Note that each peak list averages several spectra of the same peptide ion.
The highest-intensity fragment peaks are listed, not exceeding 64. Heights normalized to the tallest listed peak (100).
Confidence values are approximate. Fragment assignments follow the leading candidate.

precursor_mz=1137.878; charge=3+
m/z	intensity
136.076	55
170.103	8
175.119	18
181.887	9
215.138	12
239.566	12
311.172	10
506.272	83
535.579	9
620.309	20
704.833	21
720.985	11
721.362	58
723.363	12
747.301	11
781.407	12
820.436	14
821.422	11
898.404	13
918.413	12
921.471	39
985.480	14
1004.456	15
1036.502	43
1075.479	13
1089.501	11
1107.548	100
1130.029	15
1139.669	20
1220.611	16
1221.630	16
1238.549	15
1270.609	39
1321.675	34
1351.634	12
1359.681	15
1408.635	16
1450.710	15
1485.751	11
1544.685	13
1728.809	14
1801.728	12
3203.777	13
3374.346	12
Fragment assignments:
  175.119 y1
  506.272 y4
  620.309 y5
  721.362 y6
  820.436 y7
  921.471 y8
  1036.502 y9
  1107.548 y10
  1220.611 y11
  1321.675 y12
  1450.710 y13
  1004.456 b9
  1075.479 b10
  1238.549 b11
  1351.634 b12
  1408.635 b13
  704.833 b13²⁺
  215.138 int(TI)
  136.076 immonium Y
  1221.630 y11 isotope
Best hit: M(ox)LN(deam)GSHSFLAYLGYLGGYETIADTVTNPAYR
Conf.: almost certain, 99%
PTMs: oxidation on M1 and deamidation on N3; Theoretical neutral mass: 3410.6129 Da; Intensity explained: 66%; Bond coverage: 16 of 30; Source protein: D-mannonate oxidoreductase (uxuB, P39160); Location: 294-324

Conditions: Derived from Escherichia coli. These are HCD spectra.